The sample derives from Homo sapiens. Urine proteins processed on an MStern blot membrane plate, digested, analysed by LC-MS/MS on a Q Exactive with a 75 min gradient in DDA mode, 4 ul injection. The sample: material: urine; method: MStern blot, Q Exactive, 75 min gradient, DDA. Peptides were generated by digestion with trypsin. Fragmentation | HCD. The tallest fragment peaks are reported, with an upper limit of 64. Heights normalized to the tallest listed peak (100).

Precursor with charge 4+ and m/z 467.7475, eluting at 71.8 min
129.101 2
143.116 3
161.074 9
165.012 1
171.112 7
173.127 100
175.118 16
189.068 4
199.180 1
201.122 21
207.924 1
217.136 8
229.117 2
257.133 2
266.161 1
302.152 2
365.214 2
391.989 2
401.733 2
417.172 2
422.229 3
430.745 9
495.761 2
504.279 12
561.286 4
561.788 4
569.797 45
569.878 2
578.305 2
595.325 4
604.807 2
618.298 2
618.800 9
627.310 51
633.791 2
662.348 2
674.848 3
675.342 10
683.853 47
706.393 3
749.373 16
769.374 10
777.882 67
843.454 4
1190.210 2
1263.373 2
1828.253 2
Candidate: SIIGMIDMFHKYTRR 99%
Modifications: none
Elemental formula: C83H134N24O21S2
Calculated mass: 1866.9597 Da
Precursor mass error: +0.6 ppm
Observed mass: 1866.961 Da
Residues the ladder does not order: S1-I2, H10-K11, Y12-T13
Annotation:
129.101 2 unassigned
143.116 3 internal-IG-CO
161.074 9 internal-GM-CO
165.012 1 unassigned
171.112 7 internal-IG
173.127 100 a2
175.118 16 y1
189.068 4 internal-GM
199.180 1 unassigned
201.122 21 b2
207.924 1 unassigned
217.136 8 unassigned
229.117 2 internal-ID
257.133 2 unassigned
266.161 1 internal-HK
302.152 2 internal-IGM
365.214 2 unassigned
391.989 2 unassigned
401.733 2 unassigned
417.172 2 unassigned
422.229 3 y6-NH3^2
430.745 9 y6^2
495.761 2 y7-NH3^2
504.279 12 y7^2
561.286 4 y8-NH3^2
561.788 4 y8-NH3^2 isotope
569.797 45 y8^2
569.878 2 unassigned
578.305 2 y4-NH3
595.325 4 y4
604.807 2 unassigned
618.298 2 unassigned
618.800 9 y9-NH3^2
627.310 51 y9^2
633.791 2 unassigned
662.348 2 unassigned
674.848 3 y10-H2O^2
675.342 10 y10-NH3^2
683.853 47 y10^2
706.393 3 y5-NH3
749.373 16 y11^2
769.374 10 b13^2
777.882 67 y12^2
843.454 4 y6-NH3
1190.210 2 unassigned
1263.373 2 unassigned
1828.253 2 unassigned